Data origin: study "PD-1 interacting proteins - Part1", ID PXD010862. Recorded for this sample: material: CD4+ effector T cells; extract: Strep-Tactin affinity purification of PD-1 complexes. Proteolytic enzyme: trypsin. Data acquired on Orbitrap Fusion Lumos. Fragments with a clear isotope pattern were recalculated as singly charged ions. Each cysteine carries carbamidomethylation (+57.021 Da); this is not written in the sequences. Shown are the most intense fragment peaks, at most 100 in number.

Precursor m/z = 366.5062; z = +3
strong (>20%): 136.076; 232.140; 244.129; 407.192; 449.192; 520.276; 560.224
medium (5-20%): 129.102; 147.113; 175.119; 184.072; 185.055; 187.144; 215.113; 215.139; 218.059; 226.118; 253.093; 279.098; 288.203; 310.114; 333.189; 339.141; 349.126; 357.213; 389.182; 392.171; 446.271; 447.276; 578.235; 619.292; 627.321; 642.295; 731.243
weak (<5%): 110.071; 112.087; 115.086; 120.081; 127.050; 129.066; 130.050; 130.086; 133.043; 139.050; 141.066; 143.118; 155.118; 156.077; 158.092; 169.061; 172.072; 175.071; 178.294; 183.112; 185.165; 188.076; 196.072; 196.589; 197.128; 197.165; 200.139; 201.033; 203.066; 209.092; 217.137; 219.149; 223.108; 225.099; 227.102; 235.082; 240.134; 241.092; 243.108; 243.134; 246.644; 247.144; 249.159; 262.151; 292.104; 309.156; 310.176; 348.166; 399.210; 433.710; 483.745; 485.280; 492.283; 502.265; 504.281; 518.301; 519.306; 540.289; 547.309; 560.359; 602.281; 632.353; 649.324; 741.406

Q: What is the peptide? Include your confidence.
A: KDYLEGCGR (firm, 99%)

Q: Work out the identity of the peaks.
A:
imm(Y)	136.08
y4	449.19
b3	407.19
y5-H2O	560.22
b4	520.28
y2	232.14
b2	244.13
y3	392.17
y5	578.24
y1	175.12
b3-H2O	389.18
internal-LE-CO	215.14
b2-H2O	226.12
internal-DY	279.10
y2-NH3	215.11
internal-GC	218.06
y3 2+	196.59
imm(C(cam))	133.04
y4 2+	225.10
a4	492.28
y1-NH3	158.09
b4-H2O	502.27
imm(R-NH3)	112.09
b2-NH3	227.10
y3-NH3 2+	188.08
b5	649.32
internal-LE	243.13